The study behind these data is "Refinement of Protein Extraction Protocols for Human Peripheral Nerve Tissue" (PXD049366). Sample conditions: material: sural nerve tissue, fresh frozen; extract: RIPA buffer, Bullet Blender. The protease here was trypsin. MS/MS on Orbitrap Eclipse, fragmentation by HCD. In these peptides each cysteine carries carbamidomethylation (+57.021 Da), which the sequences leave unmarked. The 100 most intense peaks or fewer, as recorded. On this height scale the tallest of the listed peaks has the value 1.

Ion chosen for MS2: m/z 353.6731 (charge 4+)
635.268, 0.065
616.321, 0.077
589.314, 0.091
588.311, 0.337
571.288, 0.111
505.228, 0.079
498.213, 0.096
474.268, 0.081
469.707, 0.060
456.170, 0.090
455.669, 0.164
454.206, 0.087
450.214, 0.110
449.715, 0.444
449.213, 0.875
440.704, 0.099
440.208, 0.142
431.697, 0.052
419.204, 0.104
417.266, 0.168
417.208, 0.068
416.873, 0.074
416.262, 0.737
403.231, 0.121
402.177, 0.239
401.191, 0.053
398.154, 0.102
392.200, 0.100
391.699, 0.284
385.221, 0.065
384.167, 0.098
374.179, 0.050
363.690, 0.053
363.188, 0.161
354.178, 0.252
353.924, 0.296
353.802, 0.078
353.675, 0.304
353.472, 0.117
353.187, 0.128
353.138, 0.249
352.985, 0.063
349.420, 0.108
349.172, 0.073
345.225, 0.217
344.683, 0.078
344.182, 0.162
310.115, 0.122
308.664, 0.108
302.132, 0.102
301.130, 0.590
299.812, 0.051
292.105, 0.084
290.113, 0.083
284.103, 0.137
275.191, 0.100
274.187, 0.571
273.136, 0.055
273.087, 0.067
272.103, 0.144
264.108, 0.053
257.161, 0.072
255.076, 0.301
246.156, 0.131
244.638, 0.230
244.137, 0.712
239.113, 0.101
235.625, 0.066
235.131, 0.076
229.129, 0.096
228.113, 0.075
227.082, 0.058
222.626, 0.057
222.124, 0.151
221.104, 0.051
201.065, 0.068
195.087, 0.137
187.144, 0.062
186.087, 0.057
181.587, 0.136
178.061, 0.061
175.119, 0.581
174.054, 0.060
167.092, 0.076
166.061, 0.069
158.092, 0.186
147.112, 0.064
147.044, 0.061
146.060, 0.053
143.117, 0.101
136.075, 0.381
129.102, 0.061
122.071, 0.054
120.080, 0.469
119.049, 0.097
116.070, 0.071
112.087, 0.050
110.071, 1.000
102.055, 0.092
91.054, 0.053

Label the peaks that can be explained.
175.119 = y1 +R, 274.187 = y2 +V, 403.231 = y3 +E, 474.268 = y4 +A, 588.311 = y5 +N, 363.188 = y6^2 +H, 391.699 = y7^2 +G, 449.213 = y8^2 +N[+0.9840], 299.812 = y8^3, 416.873 = y11^3 +HTI, 301.130 = b2 +YH, 402.177 = b3 +T, 469.707 = b8^2, 505.228 = b9^2 +A, 158.092 = y1-NH3, 257.161 = y2-NH3, 385.221 = y3-H2O, 571.288 = y5-NH3, 440.208 = y8-H2O^2, 440.704 = y8-NH3^2, 384.167 = b3-H2O, 273.136 = a2, 374.179 = a3, 349.172 = precursor-H2O^4, 349.420 = precursor-NH3^4, 353.675 = precursor^4, 167.092 = internal-GH-CO, 186.087 = internal-NA, 195.087 = internal-GH, 221.104 = internal-HT-H2O, 239.113 = internal-HT, 310.115 = internal-N[+0.9840]GH, 102.055 = Imm-E, 110.071 = Imm-H, 112.087 = Imm-R-NH3, 136.075 = Imm-Y, 275.191 = y2 iso1, 302.132 = b2 iso1, 353.924 = precursor^4 iso1, 354.178 = precursor^4 iso2, 363.690 = y6^2 iso1, 392.200 = y7^2 iso1, 417.208 = y11^3 iso1, 449.715 = y8^2 iso1, 450.214 = y8^2 iso2, 589.314 = y5 iso1

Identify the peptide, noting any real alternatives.
YHTIN[+0.9840]GHNAEVR
Probability: 99%

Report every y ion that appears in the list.
y1, y2, y3, y4, y5, y6, y7, y8 and y11.